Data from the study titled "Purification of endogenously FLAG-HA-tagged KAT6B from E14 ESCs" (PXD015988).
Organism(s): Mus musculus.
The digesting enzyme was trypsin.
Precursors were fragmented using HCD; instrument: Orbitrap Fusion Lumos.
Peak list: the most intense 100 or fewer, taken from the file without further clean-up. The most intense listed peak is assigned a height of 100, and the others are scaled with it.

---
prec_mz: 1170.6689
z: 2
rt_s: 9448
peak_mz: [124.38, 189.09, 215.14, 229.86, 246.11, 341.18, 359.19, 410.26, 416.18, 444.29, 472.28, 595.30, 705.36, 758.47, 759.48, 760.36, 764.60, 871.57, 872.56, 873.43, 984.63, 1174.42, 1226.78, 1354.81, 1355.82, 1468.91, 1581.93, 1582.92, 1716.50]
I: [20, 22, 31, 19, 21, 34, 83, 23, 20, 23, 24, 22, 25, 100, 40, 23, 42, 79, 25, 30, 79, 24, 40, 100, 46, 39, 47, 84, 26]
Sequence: ITSGLSEANIQELLLTLNGIIK
P(correct): 90%
Close rivals: n/a
Modified residues: none
Elemental formula: C104H182N26O34
Calculated mass: 2339.3312 Da
Error: -3.4 ppm
Matched intensity: 70%
Species: Mus musculus
Measured neutral mass: 2339.323 Da
Order taken from the database: I1-T2, S3-G4, S6-A8, E12-L13, T16-K22
Fragment matches:
189.09 → internal TS
215.14 → b2
341.18 → b4-H2O
359.19 → b4
472.28 → b5
758.47 → y7
759.48 → y7 iso1
871.57 → y8
873.43 → b9
984.63 → y9
1226.78 → y11
1354.81 → y12
1355.82 → y12 iso1
1581.93 → y14
1582.92 → y14 iso1